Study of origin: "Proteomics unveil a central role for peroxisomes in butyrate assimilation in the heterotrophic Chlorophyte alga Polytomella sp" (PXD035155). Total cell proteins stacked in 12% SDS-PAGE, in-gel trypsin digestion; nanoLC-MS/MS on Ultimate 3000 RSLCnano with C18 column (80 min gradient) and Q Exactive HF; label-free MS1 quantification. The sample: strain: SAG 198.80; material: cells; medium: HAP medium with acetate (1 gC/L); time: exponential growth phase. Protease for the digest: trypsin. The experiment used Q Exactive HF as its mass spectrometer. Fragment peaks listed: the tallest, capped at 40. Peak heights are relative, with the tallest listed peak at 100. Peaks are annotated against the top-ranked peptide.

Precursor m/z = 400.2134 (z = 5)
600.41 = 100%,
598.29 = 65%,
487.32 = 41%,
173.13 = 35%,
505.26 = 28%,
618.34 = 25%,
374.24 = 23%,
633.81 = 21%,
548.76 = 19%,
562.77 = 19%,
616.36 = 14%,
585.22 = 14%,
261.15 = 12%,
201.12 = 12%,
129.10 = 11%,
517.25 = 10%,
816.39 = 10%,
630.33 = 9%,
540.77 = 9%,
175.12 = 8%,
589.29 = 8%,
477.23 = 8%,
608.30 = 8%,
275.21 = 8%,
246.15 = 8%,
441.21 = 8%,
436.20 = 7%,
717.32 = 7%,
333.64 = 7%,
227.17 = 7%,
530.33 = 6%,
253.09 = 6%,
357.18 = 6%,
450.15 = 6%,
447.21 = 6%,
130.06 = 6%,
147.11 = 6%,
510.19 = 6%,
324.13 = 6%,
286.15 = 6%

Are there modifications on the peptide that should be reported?
The answer is no.

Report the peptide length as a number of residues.
Number of residues: 17.

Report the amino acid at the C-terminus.
K (lysine).

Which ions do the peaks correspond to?
147.11 → y1+
275.21 → y2+
505.26 → y4+
618.34 → y5+
324.13 → b3+
816.39 → b7+
477.23 → b8++
598.29 → b10++
633.81 → b11++
129.10 → y1-H2O+
589.29 → b10-H2O++
517.25 → internal LEHH

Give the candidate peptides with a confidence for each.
{"ADHLLEHHLEALLDDKK": 0.99}